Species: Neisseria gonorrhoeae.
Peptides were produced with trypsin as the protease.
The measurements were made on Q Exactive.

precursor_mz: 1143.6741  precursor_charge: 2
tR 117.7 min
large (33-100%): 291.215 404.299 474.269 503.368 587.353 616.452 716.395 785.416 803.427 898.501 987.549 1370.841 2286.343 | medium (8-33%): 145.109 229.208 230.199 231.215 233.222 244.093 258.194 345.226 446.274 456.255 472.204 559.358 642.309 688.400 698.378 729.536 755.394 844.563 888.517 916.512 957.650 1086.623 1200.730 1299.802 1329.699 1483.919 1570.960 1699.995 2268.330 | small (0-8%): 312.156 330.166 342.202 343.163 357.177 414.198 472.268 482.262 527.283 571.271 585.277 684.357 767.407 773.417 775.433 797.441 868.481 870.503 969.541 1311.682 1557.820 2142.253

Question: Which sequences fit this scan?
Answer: [iTRAQ4plex]-LSELESIAVNEIDILVLK[iTRAQ4plex]
Estimated probability: 99%

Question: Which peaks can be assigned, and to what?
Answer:
* 474.269 = b3
* 716.395 = b5
* 803.427 = b6
* 785.416 = b6-H2O
* 987.549 = b8
* 898.501 = b7-H2O
* 404.299 = y2
* 587.353 = b4
* 291.215 = y1
* 1370.841 = y11
* 503.368 = y3
* 2286.343 = prec
* 616.452 = y4
* 1200.730 = y9
* 729.536 = y5
* 1086.623 = b9
* 916.512 = b7
* 145.109 = intact tag
* 1299.802 = y10
* 1329.699 = b11
* 258.194 = b1
* 844.563 = y6
* 446.274 = a3
* 559.358 = a4
* 1570.960 = y13
* 472.204 = internal NEID
* 1699.995 = y14
* 230.199 = a1
* 957.650 = y7
* 244.093 = internal NE
* 345.226 = b2
* 456.255 = b3-H2O
* 888.517 = a7
* 688.400 = a5
* 698.378 = b5-H2O
* 1483.919 = y12
* 414.198 = internal AVNE
* 775.433 = a6
* 342.202 = internal IDI
* 1557.820 = b13
* 357.177 = internal NEI
* 969.541 = b8-H2O
* 312.156 = internal SEL-H2O
* 343.163 = internal VNE
* 330.166 = internal SEL
* 1311.682 = b11-H2O

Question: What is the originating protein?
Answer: Large ribosomal subunit protein uL15 (rplO, Q5F5U6), residues 79 to 96.

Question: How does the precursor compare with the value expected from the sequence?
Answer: m/z calculated: 1143.6742. Resulting error: 0.0 ppm.

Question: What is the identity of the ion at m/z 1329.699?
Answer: The peak at m/z 1329.699 belongs to b11, i.e. the first 11 residues (LSELESIAVNE), charge 1+.